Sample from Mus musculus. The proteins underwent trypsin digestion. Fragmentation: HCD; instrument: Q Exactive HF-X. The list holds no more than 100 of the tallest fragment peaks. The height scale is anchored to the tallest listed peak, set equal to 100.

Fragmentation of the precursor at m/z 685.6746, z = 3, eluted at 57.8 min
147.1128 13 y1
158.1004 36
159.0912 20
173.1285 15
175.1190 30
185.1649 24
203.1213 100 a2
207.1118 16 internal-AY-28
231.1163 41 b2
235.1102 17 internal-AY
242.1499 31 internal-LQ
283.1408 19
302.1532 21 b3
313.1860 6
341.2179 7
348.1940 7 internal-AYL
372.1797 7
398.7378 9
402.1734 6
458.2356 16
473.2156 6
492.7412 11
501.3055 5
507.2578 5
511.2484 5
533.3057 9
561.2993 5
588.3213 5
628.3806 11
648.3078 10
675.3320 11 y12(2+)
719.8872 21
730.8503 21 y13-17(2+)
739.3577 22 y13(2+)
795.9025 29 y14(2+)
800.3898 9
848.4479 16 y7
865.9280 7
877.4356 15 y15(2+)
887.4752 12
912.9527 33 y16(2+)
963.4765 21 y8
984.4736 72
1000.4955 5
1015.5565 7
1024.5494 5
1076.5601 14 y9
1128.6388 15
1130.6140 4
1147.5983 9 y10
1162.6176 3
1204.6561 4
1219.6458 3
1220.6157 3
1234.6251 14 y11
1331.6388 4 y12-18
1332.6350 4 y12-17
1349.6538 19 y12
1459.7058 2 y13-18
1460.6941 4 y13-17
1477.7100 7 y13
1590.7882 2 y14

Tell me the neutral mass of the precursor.
2054.002 Da, i.e. (m/z − 1.00728) × 3.

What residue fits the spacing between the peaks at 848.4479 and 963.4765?
The match is aspartate (D): gap 115.0286, residue mass 115.0269.

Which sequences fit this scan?
MVAYLQDSALDDERLTSK
Estimated probability: 99%

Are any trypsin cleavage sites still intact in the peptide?
Missed cleavages: 1; C-terminal to R14.

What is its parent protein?
GRB10-interacting GYF protein 2 (Gigyf2, Q6Y7W8), residues 499 to 516.

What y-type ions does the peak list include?
y1, y7, y8, y9, y10, y11, y12, y13, y14, y15 and y16.

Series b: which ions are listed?
b2 and b3.